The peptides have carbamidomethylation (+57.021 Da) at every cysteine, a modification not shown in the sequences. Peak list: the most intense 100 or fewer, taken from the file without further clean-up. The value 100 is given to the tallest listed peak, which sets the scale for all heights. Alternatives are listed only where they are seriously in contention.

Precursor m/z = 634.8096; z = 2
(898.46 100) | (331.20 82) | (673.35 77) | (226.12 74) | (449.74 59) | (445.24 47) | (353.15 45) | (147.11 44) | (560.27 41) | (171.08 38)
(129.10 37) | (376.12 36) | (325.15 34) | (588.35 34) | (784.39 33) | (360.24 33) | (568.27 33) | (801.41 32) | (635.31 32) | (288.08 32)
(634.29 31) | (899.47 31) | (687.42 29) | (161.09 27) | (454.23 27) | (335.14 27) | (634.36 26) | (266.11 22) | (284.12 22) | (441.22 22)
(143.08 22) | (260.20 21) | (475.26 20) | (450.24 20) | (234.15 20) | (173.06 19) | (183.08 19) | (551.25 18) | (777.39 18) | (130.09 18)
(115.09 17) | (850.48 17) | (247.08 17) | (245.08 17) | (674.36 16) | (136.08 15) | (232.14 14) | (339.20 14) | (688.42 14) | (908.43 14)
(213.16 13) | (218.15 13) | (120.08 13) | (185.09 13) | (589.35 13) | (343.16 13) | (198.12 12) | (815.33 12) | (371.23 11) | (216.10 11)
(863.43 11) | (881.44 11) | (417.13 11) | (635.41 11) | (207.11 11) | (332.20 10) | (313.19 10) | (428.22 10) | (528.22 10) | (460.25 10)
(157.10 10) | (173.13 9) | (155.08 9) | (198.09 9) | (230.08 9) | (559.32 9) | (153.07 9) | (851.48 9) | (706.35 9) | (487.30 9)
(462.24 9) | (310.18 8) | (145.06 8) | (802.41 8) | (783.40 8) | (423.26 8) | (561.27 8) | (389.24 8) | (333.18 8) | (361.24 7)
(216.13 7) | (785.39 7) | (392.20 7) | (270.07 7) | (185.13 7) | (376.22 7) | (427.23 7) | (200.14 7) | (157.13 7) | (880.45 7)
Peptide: [Gln->pyro-Glu]-QATSPQLDNPSK
Probability: 99%
Close rivals: n/a
Modifications: cyclisation to pyroglutamate on the N-terminus | Calculated monoisotopic mass: 1267.6044 Da | Mass error: +0.2 ppm | Share of listed intensity explained: 54% | Source protein: Lipoprotein (HMPREF0397_1998, D5RFL3) | Species: Fusobacterium nucleatum
Fragment matches:
y1: 147.11
y2: 234.15
y3: 331.20
y4: 445.24
y5: 560.27
y6: 673.35
y7: 801.41
y8: 898.46
y8(2+): 449.74
b2: 183.08
b3: 284.12
y1-H2O: 129.10
y1-NH3: 130.09
y2-H2O: 216.13
y3-H2O: 313.19
y4-H2O: 427.23
y4-NH3: 428.22
y7-H2O: 783.40
y7-NH3: 784.39
y7-H2O(2+): 392.20
y8-H2O: 880.45
y8-NH3: 881.44
y8-NH3(2+): 441.22
b3-H2O: 266.11
b4-H2O: 353.15
a2: 155.08
int. SP-CO: 157.10
int. SP: 185.09
int. PQ-CO: 198.12
int. PQ: 226.12
int. DN: 230.08
int. PQL: 339.20
int. LDN: 343.16
int. PQLD: 454.23
int. PQLDN: 568.27
y3 isotope: 332.20
y8(2+) isotope: 450.24
y5 isotope: 561.27
y6 isotope: 674.36
y7-NH3 isotope: 785.39
y7 isotope: 802.41
y8 isotope: 899.47

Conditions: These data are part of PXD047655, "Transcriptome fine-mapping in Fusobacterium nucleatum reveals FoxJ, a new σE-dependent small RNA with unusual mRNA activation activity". The sample analysed here came from Fusobacterium nucleatum subsp. nucleatum ATCC 23726. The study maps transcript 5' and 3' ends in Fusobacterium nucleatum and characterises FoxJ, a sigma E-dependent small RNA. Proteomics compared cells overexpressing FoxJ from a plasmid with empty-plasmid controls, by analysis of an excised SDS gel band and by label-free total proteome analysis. enzyme=trypsin. Tandem mass spectra were obtained on Orbitrap Fusion by means of HCD fragmentation.